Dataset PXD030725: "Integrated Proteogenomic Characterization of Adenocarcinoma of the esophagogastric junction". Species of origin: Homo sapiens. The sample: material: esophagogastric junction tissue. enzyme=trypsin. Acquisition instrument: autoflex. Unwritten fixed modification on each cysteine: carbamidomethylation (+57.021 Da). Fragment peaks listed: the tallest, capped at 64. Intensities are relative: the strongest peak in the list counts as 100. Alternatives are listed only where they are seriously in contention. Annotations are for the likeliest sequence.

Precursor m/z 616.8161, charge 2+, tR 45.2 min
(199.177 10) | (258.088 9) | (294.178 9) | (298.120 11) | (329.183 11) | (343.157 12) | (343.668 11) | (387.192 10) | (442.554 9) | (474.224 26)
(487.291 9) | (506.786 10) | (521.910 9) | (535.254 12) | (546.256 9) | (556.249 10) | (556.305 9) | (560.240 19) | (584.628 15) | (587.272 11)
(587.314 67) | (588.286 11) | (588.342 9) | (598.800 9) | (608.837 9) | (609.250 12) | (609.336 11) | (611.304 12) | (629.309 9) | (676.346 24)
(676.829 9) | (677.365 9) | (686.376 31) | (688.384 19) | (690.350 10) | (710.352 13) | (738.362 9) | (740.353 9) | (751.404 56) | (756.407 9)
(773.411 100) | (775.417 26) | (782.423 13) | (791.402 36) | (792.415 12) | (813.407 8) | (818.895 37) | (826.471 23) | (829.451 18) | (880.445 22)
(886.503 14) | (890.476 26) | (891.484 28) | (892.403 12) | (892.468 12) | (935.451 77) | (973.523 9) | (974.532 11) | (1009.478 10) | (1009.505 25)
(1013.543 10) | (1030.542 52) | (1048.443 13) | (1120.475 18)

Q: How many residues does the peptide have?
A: The peptide has 12 residues.

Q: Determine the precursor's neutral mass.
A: Mass (neutral) 1231.618 Da, computed as (m/z − 1.00728) × 2.

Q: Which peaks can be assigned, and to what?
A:
| m/z | ion |
|---|---|
| 773.41 | y7 |
| 587.31 | y5 |
| 1030.54 | y10 |
| 686.38 | y6 |
| 474.22 | y4 |
| 886.50 | y8 |
| 387.19 | y3 |
| 1013.54 | y10-NH3 |
| 973.52 | y9 |

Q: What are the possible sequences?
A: {"AMGSLSVLSPDR": "99%"}

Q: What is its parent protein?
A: Stalled ribosome sensor GCN1 (GCN1, Q92616), residues 726 to 737.

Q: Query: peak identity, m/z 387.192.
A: The ion y3 accounts for m/z 387.192: the last 3 residues (PDR), charge 1+.

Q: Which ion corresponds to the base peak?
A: You are looking at y7 at m/z 773.411, which corresponds to the last 7 residues (SVLSPDR), charge 1+.